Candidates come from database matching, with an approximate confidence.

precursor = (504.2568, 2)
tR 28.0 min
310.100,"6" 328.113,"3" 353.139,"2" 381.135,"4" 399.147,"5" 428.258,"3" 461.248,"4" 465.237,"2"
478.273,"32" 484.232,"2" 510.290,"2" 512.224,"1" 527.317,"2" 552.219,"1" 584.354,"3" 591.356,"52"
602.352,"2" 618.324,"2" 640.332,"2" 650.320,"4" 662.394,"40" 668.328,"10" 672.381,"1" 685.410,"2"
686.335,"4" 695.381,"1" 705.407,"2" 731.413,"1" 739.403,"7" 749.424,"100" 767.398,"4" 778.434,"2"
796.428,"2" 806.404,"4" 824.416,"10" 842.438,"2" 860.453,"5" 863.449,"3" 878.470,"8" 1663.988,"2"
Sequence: EESAIRVGF
Confidence: 99%
Chemical formula: C44H70N12O15
Monoisotopic mass: 1006.5084 Da
Share of listed intensity explained: 83%
Bonds covered: 7 of 8
Measured neutral mass: 1006.499 Da
Peak identities: y4 at 478.273 | y5 +I at 591.356 | y6 +A at 662.394 | y7 +S at 749.424 | y8 +E at 878.470 | b6 at 686.335 | b8 +VG at 842.438 | y4-NH3 at 461.248 | y7-H2O at 731.413 | y8-H2O at 860.453 | b3-H2O at 328.113 | b4-H2O at 399.147 | b5-H2O at 512.224 | b6-H2O at 668.328 | b7-H2O at 767.398 | b8-H2O at 824.416 | int(SAIR) at 428.258

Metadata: Species of origin: Homo sapiens. Recorded for this sample: material: pleural effusion cells; clinical group: epithelioid malignant pleural mesothelioma; extract: HLA class I peptides (W6/32 immunoprecipitation). The experiment did not involve protease digestion of the sample. Measured on Bruker Daltonics timsTOF series.